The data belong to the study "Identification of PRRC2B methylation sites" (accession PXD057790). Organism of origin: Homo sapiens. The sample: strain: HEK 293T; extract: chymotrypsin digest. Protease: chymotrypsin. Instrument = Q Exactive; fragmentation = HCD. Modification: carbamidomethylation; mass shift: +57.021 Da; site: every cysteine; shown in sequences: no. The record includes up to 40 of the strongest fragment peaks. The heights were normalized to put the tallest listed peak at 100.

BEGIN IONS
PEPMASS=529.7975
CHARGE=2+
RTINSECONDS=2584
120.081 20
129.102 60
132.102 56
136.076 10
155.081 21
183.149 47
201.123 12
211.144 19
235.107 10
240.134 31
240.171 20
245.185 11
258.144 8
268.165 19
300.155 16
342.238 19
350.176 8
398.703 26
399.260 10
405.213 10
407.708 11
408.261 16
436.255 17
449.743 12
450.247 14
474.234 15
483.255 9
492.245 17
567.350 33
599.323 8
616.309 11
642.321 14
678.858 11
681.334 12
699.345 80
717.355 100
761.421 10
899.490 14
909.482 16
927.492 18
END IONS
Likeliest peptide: EKFSPAGPIL, 0.99
Formula: C50H79N11O14 | Precursor error: -0.3 ppm | Bond coverage: 7 of 9 | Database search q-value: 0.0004 | Stretches of unproven order: E1-K2, P5-A6
Explained peaks:
mz,ion
132.102,y1
245.185,y2
342.238,y3
399.260,y4
567.350,y6
258.144,b2
405.213,b3
492.245,b4
717.355,b7
407.708,b8(2+)
927.492,b9
240.134,b2-18
474.234,b4-18
642.321,b6-18
699.345,b7-18
350.176,b7-18(2+)
398.703,b8-18(2+)
909.482,b9-18
155.081,internal GP
183.149,internal PI-28
211.144,internal PI
235.107,internal FS
268.165,internal GPI
436.255,internal PAGPI
120.081,imm F